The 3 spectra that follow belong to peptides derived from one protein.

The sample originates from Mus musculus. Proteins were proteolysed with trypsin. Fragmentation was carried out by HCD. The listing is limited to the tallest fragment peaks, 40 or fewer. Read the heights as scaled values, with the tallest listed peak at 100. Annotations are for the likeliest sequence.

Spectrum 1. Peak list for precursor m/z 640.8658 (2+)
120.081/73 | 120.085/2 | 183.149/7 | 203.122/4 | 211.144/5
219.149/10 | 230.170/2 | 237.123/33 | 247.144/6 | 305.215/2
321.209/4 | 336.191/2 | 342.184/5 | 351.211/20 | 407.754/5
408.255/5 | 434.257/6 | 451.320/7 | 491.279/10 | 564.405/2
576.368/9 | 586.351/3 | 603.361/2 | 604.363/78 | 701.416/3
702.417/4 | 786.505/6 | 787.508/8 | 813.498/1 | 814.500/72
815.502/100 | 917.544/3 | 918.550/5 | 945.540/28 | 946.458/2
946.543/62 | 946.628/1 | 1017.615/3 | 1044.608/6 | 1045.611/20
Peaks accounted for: y2 237.123, y3 336.191, b1 434.257, b2 491.279, b3 604.363, b4 701.416, b5 814.500, b6 945.540, b7 1044.608, b3-H2O 586.351, a3 576.368, a5 786.505, a6 917.544, int(LP-CO) 183.149, int(LP) 211.144, int(VF-CO) 219.149, int(VF) 247.144, int(PLM) 342.184, F immonium 120.081, whole tag 305.215
Sequences that fit:
* (+304.21)-EGLPLMVFA (prob. 99%)

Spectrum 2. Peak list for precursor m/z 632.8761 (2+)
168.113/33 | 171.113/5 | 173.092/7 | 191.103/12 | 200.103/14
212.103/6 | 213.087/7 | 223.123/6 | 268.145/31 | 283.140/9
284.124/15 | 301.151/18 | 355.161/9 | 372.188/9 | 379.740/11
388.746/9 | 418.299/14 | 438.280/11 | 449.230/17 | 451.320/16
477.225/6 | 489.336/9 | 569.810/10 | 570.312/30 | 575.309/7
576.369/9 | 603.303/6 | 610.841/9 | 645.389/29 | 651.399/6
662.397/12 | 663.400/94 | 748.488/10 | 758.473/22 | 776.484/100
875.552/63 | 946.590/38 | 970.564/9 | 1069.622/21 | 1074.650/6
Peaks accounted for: y2 191.103, b1 418.299, b2 489.336, b3 576.369, b4 663.400, b5 776.484, b6 875.552, b7 946.590, b8 1074.650, y2-H2O 173.092, y3-H2O 301.151, y4-H2O 372.188, b4-H2O 645.389, b5-H2O 758.473, a5 748.488, int(VA) 171.113, int(AQ) 200.103
Sequences that fit:
* (+304.21)-IASSIVAQTA (prob. 99%)

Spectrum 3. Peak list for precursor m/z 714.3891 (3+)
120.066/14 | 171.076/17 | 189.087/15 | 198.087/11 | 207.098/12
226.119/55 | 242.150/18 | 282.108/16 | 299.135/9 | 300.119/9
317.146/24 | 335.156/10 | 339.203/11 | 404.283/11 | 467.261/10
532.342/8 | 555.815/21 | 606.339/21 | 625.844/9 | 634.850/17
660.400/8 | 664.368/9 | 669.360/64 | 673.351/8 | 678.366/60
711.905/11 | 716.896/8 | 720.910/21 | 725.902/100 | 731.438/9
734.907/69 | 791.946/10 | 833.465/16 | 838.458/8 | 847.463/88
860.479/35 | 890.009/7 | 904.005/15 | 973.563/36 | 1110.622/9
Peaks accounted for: y1 120.066, y2 207.098, y3 335.156, y6 673.351, b1 404.283, b2 532.342, b3 660.400, b4 731.438, b5 860.479, b6 973.563, b7 1110.622, b7++ 555.815, b8++ 606.339, b9++ 634.850, b10++ 678.366, b11++ 734.907, b13++ 847.463, b14++ 904.005, y2-H2O 189.087, y3-H2O 317.146, b9-H2O++ 625.844, b10-H2O++ 669.360, b11-H2O++ 725.902, b13-H2O++ 838.458, int(PQ) 226.119, int(QI) 242.150, int(LPQ) 339.203, int(PQIQ) 467.261
Sequences that fit:
* (+304.21)-VQQAELHTGSLPQIQST (prob. 99%)

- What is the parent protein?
  Acetyl-CoA carboxylase 1 (Acaca, Q5SWU9).